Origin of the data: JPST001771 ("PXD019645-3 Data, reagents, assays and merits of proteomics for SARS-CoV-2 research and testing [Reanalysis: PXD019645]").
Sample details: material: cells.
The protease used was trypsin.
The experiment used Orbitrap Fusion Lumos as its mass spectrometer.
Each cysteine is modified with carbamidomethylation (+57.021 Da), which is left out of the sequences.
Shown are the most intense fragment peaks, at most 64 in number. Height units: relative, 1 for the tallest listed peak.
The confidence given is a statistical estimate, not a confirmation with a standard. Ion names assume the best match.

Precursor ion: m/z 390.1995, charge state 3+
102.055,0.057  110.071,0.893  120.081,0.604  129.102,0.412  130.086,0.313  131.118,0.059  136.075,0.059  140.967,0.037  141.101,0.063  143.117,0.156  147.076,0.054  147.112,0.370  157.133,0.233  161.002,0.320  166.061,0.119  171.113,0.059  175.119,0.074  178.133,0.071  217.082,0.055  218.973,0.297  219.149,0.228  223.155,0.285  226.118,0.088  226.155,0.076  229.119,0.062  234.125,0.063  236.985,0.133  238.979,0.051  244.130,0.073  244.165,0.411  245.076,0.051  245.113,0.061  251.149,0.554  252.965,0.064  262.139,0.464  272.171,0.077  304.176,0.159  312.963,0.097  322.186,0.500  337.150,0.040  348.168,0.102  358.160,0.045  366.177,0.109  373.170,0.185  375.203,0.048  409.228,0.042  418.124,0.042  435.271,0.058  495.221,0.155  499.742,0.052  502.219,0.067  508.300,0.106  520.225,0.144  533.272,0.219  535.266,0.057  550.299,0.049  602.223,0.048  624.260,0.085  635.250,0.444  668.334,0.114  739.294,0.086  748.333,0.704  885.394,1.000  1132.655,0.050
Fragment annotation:
m/z 147.112: y1+ +K
m/z 262.139: y2+ +D
m/z 520.225: y4+ +EE
m/z 635.250: y5+ +D
m/z 748.333: y6+ +L
m/z 885.394: y7+ +H
m/z 499.742: y8++ +L
m/z 535.266: y9++ +A
m/z 171.113: b2+ +VA
m/z 129.102: y1-H2O+
m/z 130.086: y1-NH3+
m/z 244.130: y2-H2O+
m/z 245.113: y2-NH3+
m/z 373.170: y3-H2O+
m/z 502.219: y4-H2O+
m/z 143.117: a2+
m/z 217.082: int(DE-CO)
m/z 223.155: int(LH-CO)
m/z 229.119: int(LD)
m/z 245.076: int(DE)
m/z 251.149: int(LH)
m/z 322.186: int(ALH)
m/z 358.160: int(LDE)
m/z 366.177: int(HLD)
m/z 435.271: int(ALHL)
m/z 495.221: int(HLDE)
m/z 102.055: immonium E
m/z 110.071: immonium H
Proposed peptide: VALHLDEEDK (secure, 99%)
Modified residues: none; Molecular formula: C50H81N13O19; Monoisotopic mass: 1167.5772 Da; Intensity explained: 62%; Bond coverage: 8 of 9; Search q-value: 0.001